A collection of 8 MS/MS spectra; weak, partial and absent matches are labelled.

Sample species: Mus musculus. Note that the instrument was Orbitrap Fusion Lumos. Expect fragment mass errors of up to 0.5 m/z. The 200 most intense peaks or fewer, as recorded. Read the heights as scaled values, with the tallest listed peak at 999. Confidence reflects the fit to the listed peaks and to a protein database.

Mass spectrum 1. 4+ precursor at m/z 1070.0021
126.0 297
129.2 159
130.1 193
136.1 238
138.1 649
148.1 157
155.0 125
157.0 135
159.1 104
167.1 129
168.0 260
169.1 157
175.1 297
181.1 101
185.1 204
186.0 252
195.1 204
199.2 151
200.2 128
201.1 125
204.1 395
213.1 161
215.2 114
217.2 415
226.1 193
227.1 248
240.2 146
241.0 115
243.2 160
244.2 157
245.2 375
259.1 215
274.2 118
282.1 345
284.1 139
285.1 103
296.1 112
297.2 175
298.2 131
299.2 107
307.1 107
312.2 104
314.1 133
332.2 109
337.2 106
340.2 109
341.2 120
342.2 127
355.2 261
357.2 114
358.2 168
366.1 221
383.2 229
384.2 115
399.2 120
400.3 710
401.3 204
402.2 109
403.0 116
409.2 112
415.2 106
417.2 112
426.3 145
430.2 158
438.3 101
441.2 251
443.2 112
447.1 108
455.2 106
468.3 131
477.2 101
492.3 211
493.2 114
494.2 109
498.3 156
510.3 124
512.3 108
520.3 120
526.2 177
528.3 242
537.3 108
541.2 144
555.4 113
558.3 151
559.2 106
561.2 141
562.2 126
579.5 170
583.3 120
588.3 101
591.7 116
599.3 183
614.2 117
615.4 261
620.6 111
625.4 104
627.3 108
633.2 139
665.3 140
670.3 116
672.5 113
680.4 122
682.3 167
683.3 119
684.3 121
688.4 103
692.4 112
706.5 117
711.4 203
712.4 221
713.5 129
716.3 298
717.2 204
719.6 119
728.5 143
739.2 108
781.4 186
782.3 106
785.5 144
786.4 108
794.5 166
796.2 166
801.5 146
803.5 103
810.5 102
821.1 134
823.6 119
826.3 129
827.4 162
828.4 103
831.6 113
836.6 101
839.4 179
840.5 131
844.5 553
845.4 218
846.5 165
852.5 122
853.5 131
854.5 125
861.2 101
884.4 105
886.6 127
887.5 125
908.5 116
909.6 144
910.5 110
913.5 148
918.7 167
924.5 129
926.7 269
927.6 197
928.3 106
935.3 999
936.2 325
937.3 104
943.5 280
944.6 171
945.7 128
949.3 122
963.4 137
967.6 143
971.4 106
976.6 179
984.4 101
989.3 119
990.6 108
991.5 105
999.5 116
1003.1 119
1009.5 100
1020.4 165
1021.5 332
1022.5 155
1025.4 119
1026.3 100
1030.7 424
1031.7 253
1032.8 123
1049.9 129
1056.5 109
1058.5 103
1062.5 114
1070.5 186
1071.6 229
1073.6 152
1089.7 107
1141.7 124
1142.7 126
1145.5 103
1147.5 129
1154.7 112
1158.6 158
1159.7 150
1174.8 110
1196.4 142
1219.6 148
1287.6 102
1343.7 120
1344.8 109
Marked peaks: no ion series assigned
Hits: no peptide assigned

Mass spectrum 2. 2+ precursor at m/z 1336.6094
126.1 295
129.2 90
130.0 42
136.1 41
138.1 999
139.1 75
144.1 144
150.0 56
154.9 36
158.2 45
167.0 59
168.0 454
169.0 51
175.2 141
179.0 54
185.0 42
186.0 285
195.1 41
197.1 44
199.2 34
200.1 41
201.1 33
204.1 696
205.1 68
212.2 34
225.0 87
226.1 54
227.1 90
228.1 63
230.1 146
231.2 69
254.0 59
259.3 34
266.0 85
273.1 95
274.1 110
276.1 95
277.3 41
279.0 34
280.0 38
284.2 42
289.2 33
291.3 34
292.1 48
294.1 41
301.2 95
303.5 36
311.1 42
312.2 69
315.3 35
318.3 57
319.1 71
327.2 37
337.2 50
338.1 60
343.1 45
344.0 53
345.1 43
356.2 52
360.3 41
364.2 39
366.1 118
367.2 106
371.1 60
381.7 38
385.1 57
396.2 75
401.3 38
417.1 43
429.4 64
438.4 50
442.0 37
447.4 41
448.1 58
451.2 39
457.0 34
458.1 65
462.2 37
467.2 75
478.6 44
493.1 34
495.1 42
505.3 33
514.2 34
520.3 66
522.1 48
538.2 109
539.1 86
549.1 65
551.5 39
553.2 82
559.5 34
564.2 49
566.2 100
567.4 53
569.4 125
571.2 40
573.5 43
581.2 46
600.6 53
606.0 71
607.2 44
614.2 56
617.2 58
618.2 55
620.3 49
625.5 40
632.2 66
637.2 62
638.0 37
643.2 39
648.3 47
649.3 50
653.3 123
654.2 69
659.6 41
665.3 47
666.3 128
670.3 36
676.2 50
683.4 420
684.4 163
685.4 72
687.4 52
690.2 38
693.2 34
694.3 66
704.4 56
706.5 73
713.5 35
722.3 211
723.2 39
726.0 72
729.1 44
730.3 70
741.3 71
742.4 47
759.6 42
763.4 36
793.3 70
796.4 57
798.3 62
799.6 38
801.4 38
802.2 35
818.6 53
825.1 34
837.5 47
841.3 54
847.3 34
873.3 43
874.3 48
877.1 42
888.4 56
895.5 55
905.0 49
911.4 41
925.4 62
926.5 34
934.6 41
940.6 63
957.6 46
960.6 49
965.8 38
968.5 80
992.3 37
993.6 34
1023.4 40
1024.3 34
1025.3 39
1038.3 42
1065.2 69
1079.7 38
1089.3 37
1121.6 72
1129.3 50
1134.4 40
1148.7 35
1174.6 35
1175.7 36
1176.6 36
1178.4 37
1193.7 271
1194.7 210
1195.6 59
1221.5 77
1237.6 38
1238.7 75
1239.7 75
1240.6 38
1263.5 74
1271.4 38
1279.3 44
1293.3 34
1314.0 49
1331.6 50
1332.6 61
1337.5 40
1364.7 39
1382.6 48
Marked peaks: 175.2 is y1; 569.4 is y5; 683.4 is y6; 968.5 is y9; 1193.7 is y11; 230.1 is b2; 301.2 is b3; 566.2 is b5; 653.3 is b6; 1175.7 is y11-H2O; 284.2 is b3-NH3; 722.3 is b7-H3PO4; 273.1 is a3; 538.2 is a5; 654.2 is b6 isotope; 723.2 is b7-H3PO4 isotope; 1194.7 is y11 isotope
Hits:
1) TQAQHSS[Phospho]PGEMASSPQGLDNPALLR (weak)
2) TQAQHSSPGEMASS[Phospho]PQGLDNPALLR (very weak)
3) TQAQHS[Phospho]SPGEMASSPQGLDNPALLR (very weak)
4) TQAQHSSPGEMAS[Phospho]SPQGLDNPALLR (very weak)

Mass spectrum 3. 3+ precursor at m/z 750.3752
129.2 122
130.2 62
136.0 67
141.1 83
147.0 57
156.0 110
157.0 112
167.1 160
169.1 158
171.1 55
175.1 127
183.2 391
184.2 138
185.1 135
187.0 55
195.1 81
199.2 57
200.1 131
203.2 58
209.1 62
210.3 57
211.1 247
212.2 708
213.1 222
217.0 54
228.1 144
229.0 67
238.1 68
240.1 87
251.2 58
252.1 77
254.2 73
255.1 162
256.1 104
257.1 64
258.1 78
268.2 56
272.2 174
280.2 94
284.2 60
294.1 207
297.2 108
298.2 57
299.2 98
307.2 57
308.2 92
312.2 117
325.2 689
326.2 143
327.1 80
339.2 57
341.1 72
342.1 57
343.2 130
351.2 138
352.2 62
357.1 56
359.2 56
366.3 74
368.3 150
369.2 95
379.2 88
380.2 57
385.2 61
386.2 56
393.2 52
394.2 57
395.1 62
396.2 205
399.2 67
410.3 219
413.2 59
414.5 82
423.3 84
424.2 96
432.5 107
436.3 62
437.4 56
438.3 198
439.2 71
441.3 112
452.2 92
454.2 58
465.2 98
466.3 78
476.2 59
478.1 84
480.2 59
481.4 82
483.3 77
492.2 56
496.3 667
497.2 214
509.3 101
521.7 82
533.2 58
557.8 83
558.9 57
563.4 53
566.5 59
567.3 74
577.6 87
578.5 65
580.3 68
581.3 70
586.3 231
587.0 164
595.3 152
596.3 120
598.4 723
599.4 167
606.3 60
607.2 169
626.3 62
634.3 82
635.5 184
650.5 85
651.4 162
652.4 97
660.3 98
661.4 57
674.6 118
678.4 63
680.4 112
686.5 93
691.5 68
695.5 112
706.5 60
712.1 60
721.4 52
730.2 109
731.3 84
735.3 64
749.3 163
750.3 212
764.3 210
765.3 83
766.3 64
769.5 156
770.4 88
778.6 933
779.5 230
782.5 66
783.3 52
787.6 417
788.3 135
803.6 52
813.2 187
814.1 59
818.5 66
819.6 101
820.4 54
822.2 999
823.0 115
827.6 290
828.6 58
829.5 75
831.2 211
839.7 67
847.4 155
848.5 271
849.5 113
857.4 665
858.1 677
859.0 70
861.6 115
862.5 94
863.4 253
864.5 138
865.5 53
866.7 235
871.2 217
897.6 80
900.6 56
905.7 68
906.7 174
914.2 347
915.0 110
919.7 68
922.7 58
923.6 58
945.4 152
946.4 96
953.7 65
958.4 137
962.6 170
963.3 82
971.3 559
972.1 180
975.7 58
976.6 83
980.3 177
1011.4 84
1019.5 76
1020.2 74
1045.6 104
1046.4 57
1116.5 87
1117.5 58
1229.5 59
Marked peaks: 175.1 is y1; 272.2 is y2; 343.2 is y3; 598.4 is y6; 635.5 is y12++; 827.6 is y16++; 871.2 is y17++; 906.7 is y18++; 211.1 is b2; 325.2 is b3; 438.3 is b4; 509.3 is b5; 764.3 is y8-H3PO4; 822.2 is y17-H3PO4++; 857.4 is y18-H3PO4++; 914.2 is y19-H3PO4++; 971.3 is y20-H3PO4++; 183.2 is a2; 297.2 is a3; 778.6 is y16-H3PO4++ or y15++; 439.2 is b4 isotope; 599.4 is y6 isotope
Hits:
1) LPNLASPSAEGPPRPS[Phospho]PGTAPR (strong)

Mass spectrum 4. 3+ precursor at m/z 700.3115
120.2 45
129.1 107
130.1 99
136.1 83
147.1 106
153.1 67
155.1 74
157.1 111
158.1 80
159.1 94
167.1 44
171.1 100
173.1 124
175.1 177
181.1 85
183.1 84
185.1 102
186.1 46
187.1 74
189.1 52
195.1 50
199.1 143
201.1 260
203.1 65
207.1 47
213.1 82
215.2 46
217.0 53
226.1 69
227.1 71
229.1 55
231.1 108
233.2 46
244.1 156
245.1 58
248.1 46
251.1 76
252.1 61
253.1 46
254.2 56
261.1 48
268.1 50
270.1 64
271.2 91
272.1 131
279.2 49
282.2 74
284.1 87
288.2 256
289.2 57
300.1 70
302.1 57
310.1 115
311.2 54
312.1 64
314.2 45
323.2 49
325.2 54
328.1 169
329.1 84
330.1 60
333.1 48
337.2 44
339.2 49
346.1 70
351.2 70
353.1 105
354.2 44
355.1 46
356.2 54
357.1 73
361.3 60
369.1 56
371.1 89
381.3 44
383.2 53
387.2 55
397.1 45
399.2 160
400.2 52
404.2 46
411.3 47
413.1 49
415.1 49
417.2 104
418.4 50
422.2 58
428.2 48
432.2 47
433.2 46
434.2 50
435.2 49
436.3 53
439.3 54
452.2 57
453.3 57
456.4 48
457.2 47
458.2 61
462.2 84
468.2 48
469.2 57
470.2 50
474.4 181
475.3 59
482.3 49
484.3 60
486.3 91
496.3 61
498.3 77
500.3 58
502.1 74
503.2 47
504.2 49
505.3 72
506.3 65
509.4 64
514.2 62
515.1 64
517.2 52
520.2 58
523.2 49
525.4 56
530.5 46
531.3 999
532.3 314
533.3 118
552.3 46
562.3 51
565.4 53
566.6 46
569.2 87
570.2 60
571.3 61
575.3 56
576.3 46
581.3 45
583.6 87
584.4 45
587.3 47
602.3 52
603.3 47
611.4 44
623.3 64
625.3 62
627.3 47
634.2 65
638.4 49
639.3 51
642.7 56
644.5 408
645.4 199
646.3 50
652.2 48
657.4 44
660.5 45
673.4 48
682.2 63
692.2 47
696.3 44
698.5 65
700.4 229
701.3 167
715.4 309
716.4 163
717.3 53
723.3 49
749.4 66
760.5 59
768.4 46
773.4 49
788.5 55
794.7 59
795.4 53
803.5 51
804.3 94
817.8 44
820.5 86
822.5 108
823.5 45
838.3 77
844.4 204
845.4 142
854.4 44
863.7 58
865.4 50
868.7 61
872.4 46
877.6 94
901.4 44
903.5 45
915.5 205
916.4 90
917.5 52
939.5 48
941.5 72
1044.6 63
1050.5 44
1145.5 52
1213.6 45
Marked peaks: 175.1 is y1; 288.2 is y2; 474.4 is y4; 531.3 is y5; 644.5 is y6; 715.4 is y7; 844.4 is y8; 915.5 is y9; 1044.6 is y10; 1145.5 is y11; 877.6 is y17++; 217.0 is b2; 346.1 is b3; 504.2 is b5; 157.1 is y1-H2O; 271.2 is y2-NH3; 199.1 is b2-H2O; 328.1 is b3-H2O; 486.3 is b5-H2O; 587.3 is b6-H3PO4; 804.3 is b16-H2O++; 399.2 is y3-H2O or b4-H2O; 417.2 is y3 or b4; 475.3 is y4 isotope; 532.3 is y5 isotope; 645.4 is y6 isotope; 716.4 is y7 isotope; 845.4 is y8 isotope; 916.4 is y9 isotope
Hits:
1) ESEAST[Phospho]PTATEAEALGGELR (moderate)
2) ESEASTPT[Phospho]ATEAEALGGELR (very weak)
3) ESEAS[Phospho]TPTATEAEALGGELR (very weak)
4) ESEASTPTAT[Phospho]EAEALGGELR (very weak)

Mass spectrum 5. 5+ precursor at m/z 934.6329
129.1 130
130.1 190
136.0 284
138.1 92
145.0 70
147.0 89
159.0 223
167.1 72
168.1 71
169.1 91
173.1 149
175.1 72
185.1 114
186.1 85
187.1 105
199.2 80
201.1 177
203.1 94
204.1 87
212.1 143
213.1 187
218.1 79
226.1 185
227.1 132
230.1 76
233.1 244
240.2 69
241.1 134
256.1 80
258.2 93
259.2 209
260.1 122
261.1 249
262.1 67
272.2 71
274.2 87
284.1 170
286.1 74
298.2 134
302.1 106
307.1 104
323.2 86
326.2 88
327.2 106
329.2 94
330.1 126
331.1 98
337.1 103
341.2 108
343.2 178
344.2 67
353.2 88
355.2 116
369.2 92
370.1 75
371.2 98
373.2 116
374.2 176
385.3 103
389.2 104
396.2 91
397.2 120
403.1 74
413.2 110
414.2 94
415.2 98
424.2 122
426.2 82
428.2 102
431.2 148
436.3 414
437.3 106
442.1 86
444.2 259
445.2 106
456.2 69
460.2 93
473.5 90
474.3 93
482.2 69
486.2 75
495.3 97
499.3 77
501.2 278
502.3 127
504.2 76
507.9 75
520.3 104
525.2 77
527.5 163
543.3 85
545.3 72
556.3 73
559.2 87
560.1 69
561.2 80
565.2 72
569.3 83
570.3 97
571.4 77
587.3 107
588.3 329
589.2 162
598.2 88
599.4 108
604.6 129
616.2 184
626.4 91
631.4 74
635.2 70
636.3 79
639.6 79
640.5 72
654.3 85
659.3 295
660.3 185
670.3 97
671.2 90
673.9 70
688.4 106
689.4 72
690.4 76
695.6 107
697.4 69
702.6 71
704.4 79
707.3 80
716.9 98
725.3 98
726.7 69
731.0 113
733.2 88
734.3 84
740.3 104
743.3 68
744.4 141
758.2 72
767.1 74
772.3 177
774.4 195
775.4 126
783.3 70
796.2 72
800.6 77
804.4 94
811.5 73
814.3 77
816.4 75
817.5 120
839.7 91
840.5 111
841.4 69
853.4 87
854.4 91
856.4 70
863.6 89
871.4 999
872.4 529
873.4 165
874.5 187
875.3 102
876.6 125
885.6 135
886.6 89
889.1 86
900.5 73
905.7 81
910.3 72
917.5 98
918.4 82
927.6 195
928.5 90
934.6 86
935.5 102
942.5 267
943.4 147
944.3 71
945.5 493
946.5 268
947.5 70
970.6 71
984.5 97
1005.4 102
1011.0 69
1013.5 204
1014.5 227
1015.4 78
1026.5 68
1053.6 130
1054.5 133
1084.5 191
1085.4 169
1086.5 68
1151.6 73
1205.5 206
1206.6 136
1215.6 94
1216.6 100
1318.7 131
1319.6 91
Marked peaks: 147.0 is y1; 218.1 is y2; 444.2 is y4; 501.2 is y5; 588.3 is y6; 659.3 is y7; 774.4 is y8; 871.4 is y9; 436.3 is y9++; 942.5 is y10; 1013.5 is y11; 1084.5 is y12; 1215.6 is y13; 258.2 is b2; 587.3 is b5; 688.4 is b6; 874.5 is b7; 945.5 is b8; 1205.5 is b10; 1318.7 is b11; 129.1 is y1-H2O; 201.1 is y2-NH3; 426.2 is y4-H2O; 853.4 is y9-H2O; 240.2 is b2-H2O; 241.1 is b2-NH3; 341.2 is b3-H2O; 569.3 is b5-H2O; 856.4 is b7-H2O; 230.1 is a2; 130.1 is y1-NH3 or b2++; 330.1 is y3-NH3 or y7++; 570.3 is b5-NH3 or y6-H2O; 136.0 is imm Y; 159.0 is imm W; 445.2 is y4 isotope; 502.3 is y5 isotope; 589.2 is y6 isotope; 775.4 is y8 isotope; 872.4 is y9 isotope; 875.3 is b7 isotope; 943.4 is y10 isotope; 946.5 is b8 isotope; 1206.6 is b10 isotope; 1319.6 is b11 isotope
Hits:
1) KETIDTWAPYLPQYMDHVIS[Phospho]PGVTAEAMQTMAAAPDASGPEAK (weak)
2) KETIDTWAPYLPQY[Phospho]MDHVISPGVTAEAMQTMAAAPDASGPEAK (very weak)
3) KETIDTWAPYLPQYMDHVISPGVTAEAMQT[Phospho]MAAAPDASGPEAK (very weak)
4) KETIDTWAPYLPQYMDHVISPGVT[Phospho]AEAMQTMAAAPDASGPEAK (very weak)

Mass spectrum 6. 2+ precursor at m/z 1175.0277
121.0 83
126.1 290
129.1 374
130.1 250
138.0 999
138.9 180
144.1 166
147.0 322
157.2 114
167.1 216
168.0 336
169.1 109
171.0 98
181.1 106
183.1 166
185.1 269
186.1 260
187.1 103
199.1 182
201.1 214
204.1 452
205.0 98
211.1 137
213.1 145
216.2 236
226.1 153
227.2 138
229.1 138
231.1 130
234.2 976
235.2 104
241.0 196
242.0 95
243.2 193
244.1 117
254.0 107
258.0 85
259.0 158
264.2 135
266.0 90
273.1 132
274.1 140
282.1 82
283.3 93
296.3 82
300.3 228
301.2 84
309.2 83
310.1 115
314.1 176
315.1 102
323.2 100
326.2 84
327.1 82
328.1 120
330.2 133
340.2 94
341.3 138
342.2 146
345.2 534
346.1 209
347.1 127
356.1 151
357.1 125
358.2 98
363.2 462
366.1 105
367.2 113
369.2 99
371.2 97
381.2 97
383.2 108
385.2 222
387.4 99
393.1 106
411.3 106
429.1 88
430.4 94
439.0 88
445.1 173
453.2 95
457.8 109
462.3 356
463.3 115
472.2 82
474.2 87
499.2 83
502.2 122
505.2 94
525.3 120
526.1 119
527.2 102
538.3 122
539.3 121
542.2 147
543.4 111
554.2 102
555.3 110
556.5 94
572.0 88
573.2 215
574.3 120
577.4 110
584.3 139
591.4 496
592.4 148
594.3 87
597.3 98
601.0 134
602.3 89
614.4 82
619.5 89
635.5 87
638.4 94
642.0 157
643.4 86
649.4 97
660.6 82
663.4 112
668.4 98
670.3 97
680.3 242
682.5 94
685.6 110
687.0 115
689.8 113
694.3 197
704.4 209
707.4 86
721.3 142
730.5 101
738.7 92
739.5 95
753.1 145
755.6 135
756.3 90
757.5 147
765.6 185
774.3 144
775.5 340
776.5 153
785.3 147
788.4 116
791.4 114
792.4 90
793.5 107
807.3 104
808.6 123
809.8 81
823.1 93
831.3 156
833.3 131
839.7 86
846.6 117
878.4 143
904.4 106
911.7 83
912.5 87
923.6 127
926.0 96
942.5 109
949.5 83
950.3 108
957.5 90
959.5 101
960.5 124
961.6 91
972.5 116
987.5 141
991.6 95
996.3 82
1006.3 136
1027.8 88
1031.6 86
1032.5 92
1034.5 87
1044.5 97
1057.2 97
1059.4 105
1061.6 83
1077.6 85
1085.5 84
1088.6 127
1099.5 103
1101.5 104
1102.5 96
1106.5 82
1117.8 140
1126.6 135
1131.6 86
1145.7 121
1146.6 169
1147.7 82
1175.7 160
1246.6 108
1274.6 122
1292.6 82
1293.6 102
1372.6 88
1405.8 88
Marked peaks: 147.0 is y1; 234.2 is y2; 363.2 is y3; 462.3 is y4; 591.4 is y5; 704.4 is y6; 775.5 is y7; 846.6 is y8; 1088.6 is y10; 1145.7 is y11; 1246.6 is y12; 346.1 is b3; 129.1 is y1-H2O; 216.2 is y2-H2O; 345.2 is y3-H2O; 670.3 is b7-H3PO4; 1106.5 is b11-H3PO4; 1292.6 is b13-H3PO4; 231.1 is a2; 463.3 is y4 isotope; 592.4 is y5 isotope; 776.5 is y7 isotope
Hits:
1) EESTGPS[Phospho]PTHTGELAAIEVESK (very weak)
2) EESTGPSPT[Phospho]HTGELAAIEVESK (very weak)
3) EESTGPSPTHT[Phospho]GELAAIEVESK (very weak)
4) EEST[Phospho]GPSPTHTGELAAIEVESK (very weak)

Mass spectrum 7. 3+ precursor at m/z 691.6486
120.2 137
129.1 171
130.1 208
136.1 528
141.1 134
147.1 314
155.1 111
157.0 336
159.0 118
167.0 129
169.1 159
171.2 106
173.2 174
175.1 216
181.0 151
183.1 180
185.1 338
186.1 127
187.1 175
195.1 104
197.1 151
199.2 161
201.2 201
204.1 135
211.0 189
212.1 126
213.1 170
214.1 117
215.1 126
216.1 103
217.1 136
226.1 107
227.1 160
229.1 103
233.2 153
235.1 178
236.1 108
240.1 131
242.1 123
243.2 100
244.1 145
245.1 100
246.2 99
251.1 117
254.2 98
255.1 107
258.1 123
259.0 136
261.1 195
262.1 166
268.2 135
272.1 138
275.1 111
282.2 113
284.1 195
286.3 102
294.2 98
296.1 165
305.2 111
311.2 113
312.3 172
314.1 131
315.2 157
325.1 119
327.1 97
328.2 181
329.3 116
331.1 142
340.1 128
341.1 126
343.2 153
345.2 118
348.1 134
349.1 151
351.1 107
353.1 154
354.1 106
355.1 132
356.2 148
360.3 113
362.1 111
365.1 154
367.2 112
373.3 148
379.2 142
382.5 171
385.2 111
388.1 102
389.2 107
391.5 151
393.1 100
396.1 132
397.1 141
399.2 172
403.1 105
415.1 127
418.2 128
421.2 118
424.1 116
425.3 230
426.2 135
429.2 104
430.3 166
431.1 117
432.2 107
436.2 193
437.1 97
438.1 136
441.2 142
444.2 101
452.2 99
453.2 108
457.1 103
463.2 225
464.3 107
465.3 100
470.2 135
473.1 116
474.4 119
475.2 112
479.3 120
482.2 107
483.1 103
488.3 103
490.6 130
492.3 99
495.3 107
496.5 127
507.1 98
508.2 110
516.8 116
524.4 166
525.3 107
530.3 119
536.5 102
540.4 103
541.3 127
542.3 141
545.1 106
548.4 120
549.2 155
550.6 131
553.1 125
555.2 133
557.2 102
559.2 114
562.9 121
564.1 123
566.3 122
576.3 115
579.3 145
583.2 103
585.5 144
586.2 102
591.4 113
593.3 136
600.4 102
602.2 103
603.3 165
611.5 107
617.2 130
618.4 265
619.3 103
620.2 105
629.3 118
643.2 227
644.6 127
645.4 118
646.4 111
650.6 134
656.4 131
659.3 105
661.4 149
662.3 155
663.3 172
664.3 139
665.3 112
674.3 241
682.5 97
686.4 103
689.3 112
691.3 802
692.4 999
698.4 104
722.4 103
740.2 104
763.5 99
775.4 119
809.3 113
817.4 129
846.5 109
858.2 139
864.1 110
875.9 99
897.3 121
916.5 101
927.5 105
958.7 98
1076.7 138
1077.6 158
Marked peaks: no ion series assigned
Hits: none found

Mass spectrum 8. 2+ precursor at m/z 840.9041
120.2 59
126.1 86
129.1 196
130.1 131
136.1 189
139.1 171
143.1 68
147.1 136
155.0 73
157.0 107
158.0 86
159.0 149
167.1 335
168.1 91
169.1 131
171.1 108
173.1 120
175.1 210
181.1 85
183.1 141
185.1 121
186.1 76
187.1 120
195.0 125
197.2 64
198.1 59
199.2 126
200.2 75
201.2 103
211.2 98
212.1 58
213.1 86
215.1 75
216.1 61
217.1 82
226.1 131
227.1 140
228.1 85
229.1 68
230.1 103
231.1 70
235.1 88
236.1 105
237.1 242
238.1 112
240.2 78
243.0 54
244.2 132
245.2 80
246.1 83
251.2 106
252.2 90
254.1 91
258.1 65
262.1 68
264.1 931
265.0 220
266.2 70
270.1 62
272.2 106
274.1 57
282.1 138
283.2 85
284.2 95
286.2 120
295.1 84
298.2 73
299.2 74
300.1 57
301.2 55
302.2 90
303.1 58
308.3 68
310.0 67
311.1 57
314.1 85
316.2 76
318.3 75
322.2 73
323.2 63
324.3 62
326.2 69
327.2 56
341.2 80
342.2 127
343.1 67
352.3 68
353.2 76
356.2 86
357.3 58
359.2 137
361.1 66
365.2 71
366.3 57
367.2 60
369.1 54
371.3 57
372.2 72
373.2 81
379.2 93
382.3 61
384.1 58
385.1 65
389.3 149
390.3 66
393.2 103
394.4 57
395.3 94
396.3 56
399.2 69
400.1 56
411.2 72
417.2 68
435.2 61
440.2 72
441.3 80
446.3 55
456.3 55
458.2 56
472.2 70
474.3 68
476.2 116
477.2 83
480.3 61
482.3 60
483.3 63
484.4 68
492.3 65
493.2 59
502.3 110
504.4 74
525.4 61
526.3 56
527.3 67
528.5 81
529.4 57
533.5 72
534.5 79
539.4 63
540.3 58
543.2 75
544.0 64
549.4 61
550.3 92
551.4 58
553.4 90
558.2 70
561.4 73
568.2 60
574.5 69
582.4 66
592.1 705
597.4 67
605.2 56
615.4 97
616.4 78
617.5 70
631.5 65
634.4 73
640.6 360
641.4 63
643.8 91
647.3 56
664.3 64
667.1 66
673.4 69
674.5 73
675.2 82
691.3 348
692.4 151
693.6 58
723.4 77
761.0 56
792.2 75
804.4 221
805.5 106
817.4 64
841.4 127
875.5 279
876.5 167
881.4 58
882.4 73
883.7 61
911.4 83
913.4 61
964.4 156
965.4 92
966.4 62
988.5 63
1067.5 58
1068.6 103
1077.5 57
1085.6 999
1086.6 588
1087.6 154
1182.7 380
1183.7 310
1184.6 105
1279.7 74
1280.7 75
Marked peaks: 175.1 is y1; 262.1 is y2; 359.2 is y3; 446.3 is y4; 634.4 is y6; 691.3 is y7; 804.4 is y8; 875.5 is y9; 988.5 is y10; 1085.6 is y11; 1182.7 is y12; 592.1 is y12++; 1279.7 is y13; 640.6 is y13++; 235.1 is b2; 244.2 is y2-H2O; 341.2 is y3-H2O; 217.1 is b2-H2O; 384.1 is b3-H2O; 692.4 is y7 isotope; 805.5 is y8 isotope; 876.5 is y9 isotope; 1086.6 is y11 isotope; 1183.7 is y12 isotope; 1280.7 is y13 isotope
Hits:
1) FSS[Phospho]PPPLAIGTSSPSR (strong)